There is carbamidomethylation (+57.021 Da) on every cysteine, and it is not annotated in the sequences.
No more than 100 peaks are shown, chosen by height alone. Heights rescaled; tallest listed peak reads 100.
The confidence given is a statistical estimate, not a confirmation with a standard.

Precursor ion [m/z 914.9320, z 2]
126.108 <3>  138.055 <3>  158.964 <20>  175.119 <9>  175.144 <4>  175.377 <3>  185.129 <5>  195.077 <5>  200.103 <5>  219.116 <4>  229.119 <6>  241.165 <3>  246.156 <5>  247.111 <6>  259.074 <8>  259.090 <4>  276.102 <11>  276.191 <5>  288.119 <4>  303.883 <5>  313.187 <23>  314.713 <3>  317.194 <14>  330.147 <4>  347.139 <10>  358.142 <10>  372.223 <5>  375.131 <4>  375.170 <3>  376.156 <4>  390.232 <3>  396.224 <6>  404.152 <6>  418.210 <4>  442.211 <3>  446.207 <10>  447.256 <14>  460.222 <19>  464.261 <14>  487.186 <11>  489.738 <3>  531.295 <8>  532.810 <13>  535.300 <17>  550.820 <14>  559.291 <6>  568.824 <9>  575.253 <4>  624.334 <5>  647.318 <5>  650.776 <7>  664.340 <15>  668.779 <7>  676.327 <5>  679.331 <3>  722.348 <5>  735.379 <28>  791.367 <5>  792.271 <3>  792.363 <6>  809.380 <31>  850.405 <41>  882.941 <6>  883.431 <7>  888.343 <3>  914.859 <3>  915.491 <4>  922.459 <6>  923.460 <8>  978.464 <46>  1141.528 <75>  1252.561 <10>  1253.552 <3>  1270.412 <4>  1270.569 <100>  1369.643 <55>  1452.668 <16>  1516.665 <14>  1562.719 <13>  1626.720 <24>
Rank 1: IAQM[Oxidation]VEYQDAEAFAAR
Conf.: 99%
Not ruled out: -
Mods: oxidation on M4
Molecular formula: C79H121N21O27S
Calculated monoisotopic mass: 1827.8461 Da
Explained intensity: 68%
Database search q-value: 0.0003
Assigned peaks: 175.12 = y1, 185.13 = b2, 200.10 = internal AQ, 219.12 = internal M[Oxidation]V-CO, 229.12 = internal VE, 246.16 = y2, 247.11 = internal M[Oxidation]V, 276.10 = internal QM[Oxidation], 313.19 = b3, 317.19 = y3, 347.14 = internal AQM[Oxidation], 358.14 = internal M[Oxidation]VE-H2O, 375.17 = internal QM[Oxidation]V, 376.16 = internal M[Oxidation]VE, 396.22 = b4-CH4SO, 442.21 = b4-H2O, 446.21 = internal AQM[Oxidation]V, 460.22 = b4, 464.26 = y4, 489.74 = y9++, 531.30 = a5, 535.30 = y5, 559.29 = b5, 624.33 = b6-CH4SO, 647.32 = y6-NH3, 664.34 = y6, 735.38 = y7, 850.41 = y8, 978.46 = y9, 1141.53 = y10, 1252.56 = y11-H2O, 1270.57 = y11, 1369.64 = y12, 1452.67 = y13-CH4SO, 1516.67 = y13, 1626.72 = y14-H2O

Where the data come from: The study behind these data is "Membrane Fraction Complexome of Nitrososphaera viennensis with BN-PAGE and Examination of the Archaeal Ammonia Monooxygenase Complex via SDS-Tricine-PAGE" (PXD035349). Sample source (organism): Nitrososphaera viennensis EN76. The proteins underwent trypsin digestion. Spectra were acquired on Q Exactive HF. Multiply charged fragments may be listed at their singly charged m/z, since the data were charge-deconvoluted.